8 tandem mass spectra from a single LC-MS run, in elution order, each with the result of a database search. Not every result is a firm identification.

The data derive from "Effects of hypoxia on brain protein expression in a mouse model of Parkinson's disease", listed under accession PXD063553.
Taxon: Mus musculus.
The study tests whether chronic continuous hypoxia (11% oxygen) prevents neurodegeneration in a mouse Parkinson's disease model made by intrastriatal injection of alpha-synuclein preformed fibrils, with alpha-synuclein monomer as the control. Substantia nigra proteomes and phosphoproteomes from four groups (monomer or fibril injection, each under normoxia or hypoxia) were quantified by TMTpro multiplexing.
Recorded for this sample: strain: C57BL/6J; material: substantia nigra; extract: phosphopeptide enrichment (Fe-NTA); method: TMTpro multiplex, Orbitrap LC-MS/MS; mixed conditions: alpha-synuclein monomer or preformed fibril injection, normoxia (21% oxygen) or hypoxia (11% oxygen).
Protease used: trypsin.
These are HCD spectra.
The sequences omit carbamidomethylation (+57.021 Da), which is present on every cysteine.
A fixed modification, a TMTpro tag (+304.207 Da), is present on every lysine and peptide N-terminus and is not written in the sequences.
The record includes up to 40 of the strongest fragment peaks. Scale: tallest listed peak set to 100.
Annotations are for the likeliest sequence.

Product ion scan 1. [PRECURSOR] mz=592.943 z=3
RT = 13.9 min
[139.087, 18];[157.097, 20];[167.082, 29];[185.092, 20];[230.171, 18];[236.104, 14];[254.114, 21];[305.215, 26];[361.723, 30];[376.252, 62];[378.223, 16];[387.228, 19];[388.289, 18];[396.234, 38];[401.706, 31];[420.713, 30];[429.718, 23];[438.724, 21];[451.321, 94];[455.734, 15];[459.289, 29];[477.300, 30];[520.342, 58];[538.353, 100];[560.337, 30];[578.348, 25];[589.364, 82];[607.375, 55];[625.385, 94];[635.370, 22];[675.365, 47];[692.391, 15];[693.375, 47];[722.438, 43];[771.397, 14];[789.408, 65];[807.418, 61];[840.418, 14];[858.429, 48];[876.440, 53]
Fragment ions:
mz,ion
538.353,y2+
451.321,y1+
789.408,b5-H2O+
376.252,b1+
807.418,b5+
520.342,y2-H2O+
607.375,y3-H3PO4+
876.440,b6-H3PO4+
693.375,b4+
675.365,b4-H2O+
401.706,y4++
477.300,b2+
560.337,b3-H2O+
459.289,b2-H2O+
305.215,cleaved tag
578.348,b3+
Potential peptides: {"ATTDNS[Phospho]PS[Phospho]SK at M+1": "70%", "ATTDNS[Phospho]PSS[Phospho]K at M+1": "30%"}
The peaks do not settle the modification site.
Precursor neutral mass: 1775.807 Da (M+1 peak)

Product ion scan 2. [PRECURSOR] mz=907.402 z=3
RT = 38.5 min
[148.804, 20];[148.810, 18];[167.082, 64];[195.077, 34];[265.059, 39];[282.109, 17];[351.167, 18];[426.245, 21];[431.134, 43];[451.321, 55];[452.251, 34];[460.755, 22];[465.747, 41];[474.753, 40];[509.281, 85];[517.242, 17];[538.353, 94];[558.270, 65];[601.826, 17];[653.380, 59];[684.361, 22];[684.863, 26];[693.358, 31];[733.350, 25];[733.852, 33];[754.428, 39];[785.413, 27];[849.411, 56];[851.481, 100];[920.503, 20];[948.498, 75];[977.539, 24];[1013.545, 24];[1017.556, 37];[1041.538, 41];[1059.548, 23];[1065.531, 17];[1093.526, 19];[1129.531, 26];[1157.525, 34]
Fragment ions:
mz,ion
851.481,y5+
538.353,y2+
558.270,y7++
653.380,y3+
849.411,b6-H3PO4+
451.321,y1+
265.059,internal-S[Phospho]P
754.428,y4+
1017.556,y7-H3PO4+
452.251,b1+
1157.525,b8+
733.852,y11-H3PO4++ 13C
693.358,b4+
1129.531,a8+
733.350,y11-H3PO4++
1059.548,b8-H3PO4+
460.755,y6-H3PO4++
426.245,y5++
920.503,y6-H3PO4+
1093.526,b8-CH4SO+
Potential peptides: {"M[Oxidation]GPSSS[Phospho]PIPSPS[Phospho]PS[Phospho]PTDSK": "55%", "M[Oxidation]GPSSS[Phospho]PIPS[Phospho]PSPS[Phospho]PTDSK": "20%", "M[Oxidation]GPSS[Phospho]SPIPSPS[Phospho]PS[Phospho]PTDSK": "15%", "M[Oxidation]GPSS[Phospho]SPIPS[Phospho]PSPS[Phospho]PTDSK": "5%"}
The peaks do not settle the modification site.
Precursor neutral mass: 2719.184 Da

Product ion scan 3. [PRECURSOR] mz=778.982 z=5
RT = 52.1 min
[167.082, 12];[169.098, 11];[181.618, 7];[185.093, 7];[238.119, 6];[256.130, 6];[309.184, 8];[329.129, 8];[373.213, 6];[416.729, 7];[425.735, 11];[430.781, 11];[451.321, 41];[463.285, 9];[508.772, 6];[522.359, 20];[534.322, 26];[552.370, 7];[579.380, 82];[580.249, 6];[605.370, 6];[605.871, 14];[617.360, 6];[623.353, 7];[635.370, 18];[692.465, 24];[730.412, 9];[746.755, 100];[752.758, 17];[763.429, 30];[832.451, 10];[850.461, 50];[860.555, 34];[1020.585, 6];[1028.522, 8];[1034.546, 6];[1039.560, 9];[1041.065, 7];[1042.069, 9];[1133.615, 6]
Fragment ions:
mz,ion
579.380,y3+
850.461,b6+
451.321,y1+
860.555,y6+
763.429,b5+
534.322,b3+
692.465,y4+
522.359,y2+
635.370,b4+
167.082,internal-SP-H2O
430.781,y6++
169.098,internal-PA
832.451,b6-H2O+
463.285,b2+
329.129,internal-ACP
185.093,internal-SP
623.353,y10++
1133.615,b9+
238.119,internal-PSA-H2O
617.360,b4-H2O+
1020.585,y7+
256.130,internal-PSA
1034.546,b8+
Potential peptides: {"SAATQSPSVSSSSSGAEPSALGGGGGS[Phospho]PGACPALGAK": "35%", "SAATQSPSVSS[Phospho]SSSGAEPSALGGGGGSPGACPALGAK": "10%", "SAATQSPSVS[Phospho]SSSSGAEPSALGGGGGSPGACPALGAK": "10%", "SAATQSPSVSSSSSGAEPS[Phospho]ALGGGGGSPGACPALGAK": "10%", "none of these": "35%"}
The peaks do not settle the modification site.
Precursor neutral mass: 3889.874 Da

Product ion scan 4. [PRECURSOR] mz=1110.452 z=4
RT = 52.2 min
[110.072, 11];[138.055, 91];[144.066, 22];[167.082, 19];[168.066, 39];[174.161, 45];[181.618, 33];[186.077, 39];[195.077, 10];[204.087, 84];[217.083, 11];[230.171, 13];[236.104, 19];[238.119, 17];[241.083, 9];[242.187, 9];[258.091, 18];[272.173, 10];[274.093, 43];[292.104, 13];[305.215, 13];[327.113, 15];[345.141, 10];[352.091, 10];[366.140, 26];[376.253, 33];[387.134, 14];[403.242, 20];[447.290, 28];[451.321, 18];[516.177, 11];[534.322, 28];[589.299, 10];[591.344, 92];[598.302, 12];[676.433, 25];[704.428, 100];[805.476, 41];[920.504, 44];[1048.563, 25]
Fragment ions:
mz,ion
704.428,b5+
591.344,b4+
920.504,b7+
805.476,b6+
376.253,b1+
534.322,b3+
447.290,b2+
1048.563,b8+
676.433,a5+
387.134,internal-PCE
305.215,cleaved tag
516.177,internal-PCEE
110.072,immonium H
345.141,internal-TN[Deamidated]Q
Potential peptides: {"AASGITN[Deamidated]QM[Oxidation]S[Phospho]IDELS[Phospho]PCEEEAPSSPAEDEHNQNGNLD at M+1": "60%", "none of these": "40%"}
Precursor neutral mass: 4437.779 Da (M+1 peak)

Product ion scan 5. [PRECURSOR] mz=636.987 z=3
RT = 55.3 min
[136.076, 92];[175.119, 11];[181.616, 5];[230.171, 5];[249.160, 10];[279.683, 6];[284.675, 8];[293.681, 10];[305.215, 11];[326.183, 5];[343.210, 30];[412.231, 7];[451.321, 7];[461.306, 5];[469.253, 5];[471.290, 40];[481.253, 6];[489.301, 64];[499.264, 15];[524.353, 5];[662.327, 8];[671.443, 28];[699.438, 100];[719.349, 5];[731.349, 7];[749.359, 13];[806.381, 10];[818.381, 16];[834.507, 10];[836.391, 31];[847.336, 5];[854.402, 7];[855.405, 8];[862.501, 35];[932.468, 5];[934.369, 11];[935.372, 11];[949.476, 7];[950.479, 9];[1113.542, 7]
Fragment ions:
mz,ion
699.438,b4+
136.076,immonium Y
489.301,b2+
471.290,b2-H2O+
862.501,b5+
836.391,y8-H3PO4+
343.210,y3+
671.443,a4+
499.264,y5-H3PO4+
749.359,y7-H3PO4+
175.119,y1+
935.372,y8+ 13C
305.215,cleaved tag
934.369,y8+
834.507,a5+
662.327,y6-H3PO4+
949.476,y9-H3PO4+
412.231,y4-H3PO4+
461.306,a2+
847.336,y7+
326.183,y3-NH3+
Potential peptides: {"PSPIYISSYSS[Phospho]PAR": "95%"}
Calculated mass: 1907.9355 Da
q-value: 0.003
Precursor neutral mass: 1907.939 Da

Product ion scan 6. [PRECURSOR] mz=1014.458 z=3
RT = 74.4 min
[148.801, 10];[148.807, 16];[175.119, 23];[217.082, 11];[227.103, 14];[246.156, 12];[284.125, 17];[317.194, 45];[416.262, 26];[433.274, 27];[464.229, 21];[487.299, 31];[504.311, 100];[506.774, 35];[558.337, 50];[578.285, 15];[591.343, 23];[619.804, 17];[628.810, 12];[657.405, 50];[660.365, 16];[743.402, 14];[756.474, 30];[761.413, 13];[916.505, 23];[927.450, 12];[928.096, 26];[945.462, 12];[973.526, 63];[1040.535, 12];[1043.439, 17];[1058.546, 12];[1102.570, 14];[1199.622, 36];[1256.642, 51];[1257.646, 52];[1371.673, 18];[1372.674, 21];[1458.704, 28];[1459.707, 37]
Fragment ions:
mz,ion
504.311,b3+
973.526,y10+
1257.646,y13+ 13C
1256.642,y13+
558.337,y6+
657.405,y7+
317.194,y3+
1459.707,y15+ 13C
1199.622,y12+
487.299,y5+
756.474,y8+
1458.704,y15+
433.274,b2+
416.262,y4+
591.343,b4+
916.505,y9+
175.119,y1+
1372.674,y14+ 13C
1371.673,y14+
284.125,internal-GPE
1043.439,b8-H3PO4+
660.365,b5-H3PO4+
1102.570,y11+
227.103,internal-PE
761.413,b6-H3PO4+
246.156,y2+
217.082,internal-TD
Potential peptides: {"GAASS[Phospho]TDS[Phospho]LDTLSN[Deamidated]GPEGCVVAAVAAR": "90%"}
Calculated mass: 3040.3422 Da
Precursor neutral mass: 3040.352 Da

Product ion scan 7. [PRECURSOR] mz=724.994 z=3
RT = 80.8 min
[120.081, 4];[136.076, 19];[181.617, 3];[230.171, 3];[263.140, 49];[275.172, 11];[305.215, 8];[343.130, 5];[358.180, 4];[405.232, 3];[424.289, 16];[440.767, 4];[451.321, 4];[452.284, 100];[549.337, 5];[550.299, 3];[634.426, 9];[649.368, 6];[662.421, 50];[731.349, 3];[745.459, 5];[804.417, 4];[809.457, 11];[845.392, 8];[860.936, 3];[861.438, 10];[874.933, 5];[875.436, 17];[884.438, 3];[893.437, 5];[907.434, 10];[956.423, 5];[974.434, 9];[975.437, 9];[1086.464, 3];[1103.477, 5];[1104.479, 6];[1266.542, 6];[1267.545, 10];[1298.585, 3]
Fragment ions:
mz,ion
452.284,b1+
662.421,b3+
263.140,y2+
136.076,immonium Y
424.289,a1+
809.457,b4+
975.437,y8-H3PO4+ 13C
634.426,a3+
974.434,y8-H3PO4+
305.215,cleaved tag
845.392,y7-H3PO4+
1104.479,y9-H3PO4+ 13C
1266.542,y10-H3PO4+
745.459,b4-CH4SO+
549.337,b2+
1103.477,y9-H3PO4+
120.081,immonium F
358.180,internal-PLM[Oxidation]
731.349,y6-H3PO4+
Potential peptides: {"FPLM[Oxidation]YEENS[Phospho]RENPF": "99%"}
Calculated mass: 2171.9560 Da
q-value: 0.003
Precursor neutral mass: 2171.960 Da

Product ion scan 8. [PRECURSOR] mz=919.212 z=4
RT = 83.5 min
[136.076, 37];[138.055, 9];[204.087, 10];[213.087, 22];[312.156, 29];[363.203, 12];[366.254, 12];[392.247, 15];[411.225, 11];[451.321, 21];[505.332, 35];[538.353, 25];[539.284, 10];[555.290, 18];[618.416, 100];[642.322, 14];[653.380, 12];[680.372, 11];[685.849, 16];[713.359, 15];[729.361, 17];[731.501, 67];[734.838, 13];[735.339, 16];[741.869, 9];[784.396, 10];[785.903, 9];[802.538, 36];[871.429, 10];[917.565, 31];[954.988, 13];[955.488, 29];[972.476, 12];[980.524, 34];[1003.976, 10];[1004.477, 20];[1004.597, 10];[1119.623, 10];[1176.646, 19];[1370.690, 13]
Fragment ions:
mz,ion
618.416,b3+
731.501,b4+
136.076,immonium Y
802.538,b5+
505.332,b2+
980.524,y6+
917.565,b6+
955.488,y15-H2O++ 13C
312.156,internal-PDV
538.353,y2+
213.087,internal-PD
451.321,y1+
685.849,y10-H2O++
392.247,b1+
1370.690,y10-H2O+
954.988,y15-H2O++
653.380,y3+
411.225,internal-PDVV
539.284,y12+++
1004.597,b7+
Potential peptides: {"SLLLADSNGY[Phospho]TNLPDVVQPSHSPTEN[Deamidated]SK at M+1": "70%", "SLLLADSN[Deamidated]GY[Phospho]TNLPDVVQPSHSPTENSK at M+1": "20%"}
Precursor neutral mass: 3672.819 Da (M+1 peak)